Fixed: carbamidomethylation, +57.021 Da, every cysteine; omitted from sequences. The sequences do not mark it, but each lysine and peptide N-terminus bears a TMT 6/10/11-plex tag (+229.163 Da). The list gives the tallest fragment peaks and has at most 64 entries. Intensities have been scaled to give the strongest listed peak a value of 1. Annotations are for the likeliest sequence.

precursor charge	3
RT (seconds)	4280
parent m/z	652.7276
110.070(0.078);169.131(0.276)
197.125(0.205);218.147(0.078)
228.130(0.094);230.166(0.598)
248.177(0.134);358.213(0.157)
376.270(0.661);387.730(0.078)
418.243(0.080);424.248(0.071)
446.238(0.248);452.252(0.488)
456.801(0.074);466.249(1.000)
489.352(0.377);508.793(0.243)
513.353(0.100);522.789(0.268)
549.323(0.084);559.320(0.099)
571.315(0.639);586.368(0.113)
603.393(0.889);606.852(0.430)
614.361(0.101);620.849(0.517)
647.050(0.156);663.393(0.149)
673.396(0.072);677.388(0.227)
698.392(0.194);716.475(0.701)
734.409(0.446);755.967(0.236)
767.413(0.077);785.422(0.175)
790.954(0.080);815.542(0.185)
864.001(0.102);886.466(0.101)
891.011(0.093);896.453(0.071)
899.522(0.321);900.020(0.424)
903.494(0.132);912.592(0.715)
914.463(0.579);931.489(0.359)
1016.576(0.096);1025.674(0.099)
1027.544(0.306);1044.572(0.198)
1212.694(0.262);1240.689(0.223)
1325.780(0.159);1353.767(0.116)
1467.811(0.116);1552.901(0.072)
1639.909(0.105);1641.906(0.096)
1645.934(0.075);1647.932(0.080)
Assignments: b6++ at 466.249 | y3 at 603.393 | y6 at 912.592 | y4 at 716.475 | y1 at 376.270 | b8++ at 571.315 | whole tag at 230.166 | b6-NH3 at 914.463 | b9++ at 620.849 | b11++ at 734.409 | y2 at 489.352 | b6 at 931.489 | b7-NH3 at 1027.544 | int. PV-CO at 169.131 | b7++ at 522.789 | a9 at 1212.694 | b2 at 446.238 | y11++ at 755.967 | b10++ at 677.388 | b9 at 1240.689 | int. PV at 197.125 | b7 at 1044.572 | b4-NH3 at 698.392 | y5 at 815.542 | b5-NH3 at 785.422 | a10 at 1325.780 | b4++ at 358.213 | p-NH3+++ at 647.050 | a6 at 903.494 | b11 at 1467.811 | b10 at 1353.767 | y3-NH3 at 586.368 | y7 at 1025.674 | b3 at 559.320 | a7 at 1016.576 | int. IN at 228.130 | a2 at 418.243 | b12++ at 790.954 | y6++ at 456.801 | int. PVIN at 424.248
Peptide call: SELRSEIPVINLK - 0.99
PTMs: only the fixed ones | Molecular formula: C82[13C]8H156N20[15N]2O25 | Precursor error: -10.8 ppm | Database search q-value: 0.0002 | Observed mass: 1955.161 Da | Order not fixed by the main ion series: S1-E2, S5-E6

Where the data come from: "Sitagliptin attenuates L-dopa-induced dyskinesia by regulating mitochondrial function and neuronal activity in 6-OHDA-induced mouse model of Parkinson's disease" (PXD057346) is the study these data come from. Origin (species): Mus musculus. Digestion: trypsin. Which instrument and fragmentation? Orbitrap Exploris 240 and HCD.